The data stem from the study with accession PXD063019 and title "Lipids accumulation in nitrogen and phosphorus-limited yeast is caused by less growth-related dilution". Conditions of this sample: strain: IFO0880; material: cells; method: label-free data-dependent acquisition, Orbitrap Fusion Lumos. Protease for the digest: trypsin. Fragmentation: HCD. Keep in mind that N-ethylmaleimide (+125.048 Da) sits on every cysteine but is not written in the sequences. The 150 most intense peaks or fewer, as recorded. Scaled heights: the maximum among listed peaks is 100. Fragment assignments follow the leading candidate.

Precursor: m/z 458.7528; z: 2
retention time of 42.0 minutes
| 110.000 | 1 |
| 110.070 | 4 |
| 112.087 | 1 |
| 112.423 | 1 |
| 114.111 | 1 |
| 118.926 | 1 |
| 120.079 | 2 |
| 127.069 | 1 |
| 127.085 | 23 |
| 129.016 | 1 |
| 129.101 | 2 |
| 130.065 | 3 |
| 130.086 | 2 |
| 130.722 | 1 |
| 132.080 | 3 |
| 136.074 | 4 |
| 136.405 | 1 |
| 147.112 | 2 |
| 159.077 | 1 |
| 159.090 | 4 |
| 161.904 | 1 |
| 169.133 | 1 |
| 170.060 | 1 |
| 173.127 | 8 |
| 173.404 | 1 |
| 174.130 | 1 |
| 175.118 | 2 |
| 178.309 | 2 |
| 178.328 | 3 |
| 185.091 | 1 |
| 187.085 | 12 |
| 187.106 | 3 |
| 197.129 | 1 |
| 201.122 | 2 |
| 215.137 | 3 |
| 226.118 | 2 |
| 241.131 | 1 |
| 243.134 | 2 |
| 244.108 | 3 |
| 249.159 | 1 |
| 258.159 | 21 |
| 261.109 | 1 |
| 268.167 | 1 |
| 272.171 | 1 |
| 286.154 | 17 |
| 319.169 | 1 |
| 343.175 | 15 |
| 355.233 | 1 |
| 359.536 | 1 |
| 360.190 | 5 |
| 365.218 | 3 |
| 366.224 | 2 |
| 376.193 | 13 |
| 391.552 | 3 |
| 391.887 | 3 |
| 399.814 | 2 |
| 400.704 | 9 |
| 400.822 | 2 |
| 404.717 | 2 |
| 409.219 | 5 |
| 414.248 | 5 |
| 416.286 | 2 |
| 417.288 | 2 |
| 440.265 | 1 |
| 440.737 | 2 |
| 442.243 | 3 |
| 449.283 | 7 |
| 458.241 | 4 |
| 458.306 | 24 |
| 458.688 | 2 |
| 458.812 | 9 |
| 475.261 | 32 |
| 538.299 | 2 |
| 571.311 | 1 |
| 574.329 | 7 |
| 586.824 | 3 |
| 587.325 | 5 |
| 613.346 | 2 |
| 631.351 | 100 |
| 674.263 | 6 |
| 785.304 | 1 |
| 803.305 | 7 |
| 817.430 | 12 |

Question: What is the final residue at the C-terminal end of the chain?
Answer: That is arginine (R).

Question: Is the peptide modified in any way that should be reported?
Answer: No.

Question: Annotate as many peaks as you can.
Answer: 112.09 [imm(R-NH3)]; 159.09 [imm(W)]; 175.12 [y1]; 244.11 [internal WG]; 258.16 [a2]; 286.15 [b2]; 319.17 [y3]; 343.18 [b3]; 376.19 [y4]; 400.70 [y8-NH3 2+]; 409.22 [y8 2+]; 414.25 [a4]; 442.24 [b4]; 475.26 [y5]; 574.33 [y6]; 613.35 [y7-H2O]; 631.35 [y7]; 817.43 [y8]

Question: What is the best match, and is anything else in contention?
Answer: VWGVVGSGR [0.99]

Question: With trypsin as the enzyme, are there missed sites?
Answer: No.

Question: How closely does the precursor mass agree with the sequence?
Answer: The calculated value is m/z 458.7536, and the resulting error is -1.7 ppm.